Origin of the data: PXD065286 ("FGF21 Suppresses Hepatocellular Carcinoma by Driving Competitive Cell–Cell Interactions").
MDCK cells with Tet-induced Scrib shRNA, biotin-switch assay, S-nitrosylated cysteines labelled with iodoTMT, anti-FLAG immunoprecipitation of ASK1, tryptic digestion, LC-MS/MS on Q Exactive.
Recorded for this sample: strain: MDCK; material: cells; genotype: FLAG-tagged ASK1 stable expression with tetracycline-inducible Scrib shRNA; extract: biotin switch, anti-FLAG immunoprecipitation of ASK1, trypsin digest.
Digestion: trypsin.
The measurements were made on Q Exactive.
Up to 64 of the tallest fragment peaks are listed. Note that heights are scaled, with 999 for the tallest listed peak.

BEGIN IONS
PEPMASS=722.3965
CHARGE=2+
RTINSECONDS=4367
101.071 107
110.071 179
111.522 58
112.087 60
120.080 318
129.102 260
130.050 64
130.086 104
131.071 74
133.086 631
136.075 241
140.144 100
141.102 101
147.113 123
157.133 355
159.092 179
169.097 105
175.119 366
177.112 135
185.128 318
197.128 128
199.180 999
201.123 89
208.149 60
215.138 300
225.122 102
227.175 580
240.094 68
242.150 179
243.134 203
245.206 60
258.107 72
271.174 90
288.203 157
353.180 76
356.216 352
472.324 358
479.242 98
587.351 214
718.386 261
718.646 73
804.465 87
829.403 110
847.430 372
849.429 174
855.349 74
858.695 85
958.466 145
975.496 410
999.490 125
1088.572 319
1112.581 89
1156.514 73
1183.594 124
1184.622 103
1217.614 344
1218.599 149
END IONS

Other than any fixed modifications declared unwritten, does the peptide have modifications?
No.

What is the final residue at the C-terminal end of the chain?
Residue: arginine (R).

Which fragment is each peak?
101.07: imm. Q; 112.09: imm. R-NH3; 157.13: internal-AL-CO; 175.12: y1; 185.13: internal-AL; 199.18: a2; 215.14: internal-LE-CO; 225.12: internal-LE-H2O; 227.18: b2; 242.15: internal-LQ; 243.13: internal-LE; 258.11: internal-QE; 271.17: y2-NH3; 288.20: y2; 356.22: b3; 472.32: y4; 479.24: y8-H2O++; 587.35: y5; 718.39: y6; 847.43: y7; 958.47: y8-NH3; 975.50: y8; 1088.57: y9; 1217.61: y10

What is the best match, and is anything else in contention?
LLELQEMDALLR
Probability: 0.99
Lower-ranked matches: nothing close

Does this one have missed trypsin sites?
No site was missed.

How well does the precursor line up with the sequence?
Theoretical m/z = 722.3974, thus error = -1.3 ppm.

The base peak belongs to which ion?
For m/z 199.180, the assignment is a2: the first 2 residues (LL), charge 1+, minus CO.

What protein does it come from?
Integrin beta (ITGB4, A0A8C0M6I2), residues 1062 to 1073.